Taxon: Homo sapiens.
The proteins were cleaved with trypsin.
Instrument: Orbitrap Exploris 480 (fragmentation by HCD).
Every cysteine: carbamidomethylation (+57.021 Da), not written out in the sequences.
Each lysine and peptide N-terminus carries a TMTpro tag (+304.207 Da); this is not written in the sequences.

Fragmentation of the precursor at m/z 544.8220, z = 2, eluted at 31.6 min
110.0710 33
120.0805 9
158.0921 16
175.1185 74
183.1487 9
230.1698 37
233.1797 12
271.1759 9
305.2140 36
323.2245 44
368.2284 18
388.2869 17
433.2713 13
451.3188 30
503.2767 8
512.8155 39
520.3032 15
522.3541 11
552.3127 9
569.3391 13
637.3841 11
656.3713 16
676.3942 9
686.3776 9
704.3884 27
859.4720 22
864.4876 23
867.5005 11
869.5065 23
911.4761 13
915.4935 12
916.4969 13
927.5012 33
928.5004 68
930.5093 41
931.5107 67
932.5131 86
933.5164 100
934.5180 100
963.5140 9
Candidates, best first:
1) QSPSPLR - 90%
Modifications: only the fixed ones
Error: -1.5 ppm
Intensity explained: 24%
Bond coverage: 4 of 6
Fragment annotation:
175.1185	y1 +R
569.3391	y5
656.3713	y6 +S
433.2713	b1 +Q
520.3032	b2 +S
704.3884	b4 +PS
158.0921	y1-NH3
271.1759	y2-NH3
368.2284	y3-NH3
552.3127	y5-NH3
503.2767	b2-NH3
686.3776	b4-H2O
676.3942	a4
305.2140	whole tag